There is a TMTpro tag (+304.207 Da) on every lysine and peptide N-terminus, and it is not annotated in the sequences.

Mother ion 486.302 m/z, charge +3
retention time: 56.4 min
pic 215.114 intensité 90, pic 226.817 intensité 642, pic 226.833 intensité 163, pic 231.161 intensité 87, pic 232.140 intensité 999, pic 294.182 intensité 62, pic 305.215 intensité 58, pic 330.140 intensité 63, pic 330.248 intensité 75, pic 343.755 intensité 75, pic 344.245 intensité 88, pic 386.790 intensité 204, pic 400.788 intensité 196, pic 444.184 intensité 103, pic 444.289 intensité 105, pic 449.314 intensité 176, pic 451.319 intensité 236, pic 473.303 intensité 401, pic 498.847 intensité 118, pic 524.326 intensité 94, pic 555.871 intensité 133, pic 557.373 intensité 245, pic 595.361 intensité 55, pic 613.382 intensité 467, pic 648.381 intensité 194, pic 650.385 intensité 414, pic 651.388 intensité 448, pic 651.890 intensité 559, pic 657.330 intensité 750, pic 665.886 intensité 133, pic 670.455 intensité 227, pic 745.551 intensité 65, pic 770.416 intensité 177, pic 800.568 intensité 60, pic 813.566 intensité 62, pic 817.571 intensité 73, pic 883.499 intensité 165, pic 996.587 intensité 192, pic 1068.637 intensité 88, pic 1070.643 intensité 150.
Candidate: RIILPVNDGR
Chance of being right: 0.99
Modifications: only the fixed ones | Share of listed intensity explained: 51% | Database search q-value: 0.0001 | Observed mass: 1455.884 Da
Assigned peaks: 215.114 y2-NH3, 231.161 b1^2, 232.140 y2, 305.215 cleaved tag, 330.140 y3-NH3, 344.245 b3^2, 400.788 b4^2, 444.184 y4-NH3, 449.314 b5^2, 498.847 b6^2, 555.871 b7^2, 557.373 b2-NH3, 613.382 b8^2, 657.330 y6, 670.455 b3-NH3, 770.416 y7, 800.568 b4, 883.499 y8, 996.587 y9

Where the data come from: Proteins were cut into peptides with trypsin. Recorded on Orbitrap Fusion Lumos.